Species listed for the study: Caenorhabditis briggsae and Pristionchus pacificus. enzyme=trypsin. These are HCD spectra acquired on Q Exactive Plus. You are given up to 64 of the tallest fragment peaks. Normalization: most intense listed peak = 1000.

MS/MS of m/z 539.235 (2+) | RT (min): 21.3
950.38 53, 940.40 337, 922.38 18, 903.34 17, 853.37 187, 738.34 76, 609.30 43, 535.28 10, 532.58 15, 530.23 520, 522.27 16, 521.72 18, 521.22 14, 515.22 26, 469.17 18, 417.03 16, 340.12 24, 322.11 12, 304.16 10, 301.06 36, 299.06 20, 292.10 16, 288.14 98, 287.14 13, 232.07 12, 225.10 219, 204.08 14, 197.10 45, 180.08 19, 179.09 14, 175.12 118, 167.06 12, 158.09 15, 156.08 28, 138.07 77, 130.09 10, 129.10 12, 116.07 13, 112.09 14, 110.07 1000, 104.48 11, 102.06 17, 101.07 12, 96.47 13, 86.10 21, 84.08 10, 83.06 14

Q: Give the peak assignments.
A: 102.06: Imm-E, 110.07: Imm-H, 112.09: Imm-R-NH3, 158.09: y1-NH3, 175.12: y1, 197.10: a2, 225.10: b2, 287.14: y2-NH3, 304.16: y2, 322.11: b3-H2O, 340.12: b3, 469.17: b4, 522.27: y4, 530.23: p-H2O++, 609.30: y5, 738.34: y6, 853.37: y7, 903.34: b8, 940.40: y8

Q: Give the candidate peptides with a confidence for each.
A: HSDESAFER
P(correct): 99%
Other candidates: none in contention

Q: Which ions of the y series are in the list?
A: y1, y2, y4, y5, y6, y7 and y8.